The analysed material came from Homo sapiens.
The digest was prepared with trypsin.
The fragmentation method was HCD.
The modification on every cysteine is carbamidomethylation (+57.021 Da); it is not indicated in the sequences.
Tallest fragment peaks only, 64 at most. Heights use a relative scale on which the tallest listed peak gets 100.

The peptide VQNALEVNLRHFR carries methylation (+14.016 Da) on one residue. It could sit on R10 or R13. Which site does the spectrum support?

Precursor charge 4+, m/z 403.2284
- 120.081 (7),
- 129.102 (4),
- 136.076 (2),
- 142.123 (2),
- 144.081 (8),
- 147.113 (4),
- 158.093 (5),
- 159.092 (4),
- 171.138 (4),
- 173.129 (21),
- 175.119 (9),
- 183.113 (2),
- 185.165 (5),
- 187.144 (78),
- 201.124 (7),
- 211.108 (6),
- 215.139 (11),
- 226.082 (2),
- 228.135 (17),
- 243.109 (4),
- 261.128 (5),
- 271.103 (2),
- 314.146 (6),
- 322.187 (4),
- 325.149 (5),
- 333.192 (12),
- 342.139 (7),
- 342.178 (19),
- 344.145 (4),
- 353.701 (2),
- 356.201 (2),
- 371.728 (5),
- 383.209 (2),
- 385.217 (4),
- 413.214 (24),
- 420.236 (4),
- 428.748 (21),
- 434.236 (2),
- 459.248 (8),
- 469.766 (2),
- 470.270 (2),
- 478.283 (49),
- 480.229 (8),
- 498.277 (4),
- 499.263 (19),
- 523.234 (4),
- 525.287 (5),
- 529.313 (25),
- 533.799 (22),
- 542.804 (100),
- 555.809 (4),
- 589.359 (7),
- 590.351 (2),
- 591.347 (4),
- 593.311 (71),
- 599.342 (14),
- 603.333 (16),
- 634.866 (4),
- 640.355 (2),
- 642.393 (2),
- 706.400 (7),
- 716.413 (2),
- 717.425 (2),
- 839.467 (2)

The modification lies on R10, hence VQNALEVNLR(me)HFR. y1 at 175.119, y2 at 322.187 and y3 at 459.248 can be explained by R10 but not by R13.

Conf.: 99%
Interpreted peaks:
  175.119 y1
  322.187 y2
  459.248 y3
  371.728 y5(2+)
  428.748 y6(2+)
  478.283 y7(2+)
  542.804 y8(2+)
  599.342 y9(2+)
  634.866 y10(2+)
  228.135 b2
  342.178 b3
  413.214 b4
  158.093 y1-NH3
  839.467 y6-NH3
  420.236 y6-NH3(2+)
  469.766 y7-NH3(2+)
  533.799 y8-H2O(2+)
  211.108 b2-NH3
  325.149 b3-NH3
  385.217 a4
  243.109 QN internal
  314.146 QNA internal
  120.081 Imm-F
  470.270 y7-NH3(2+) isotope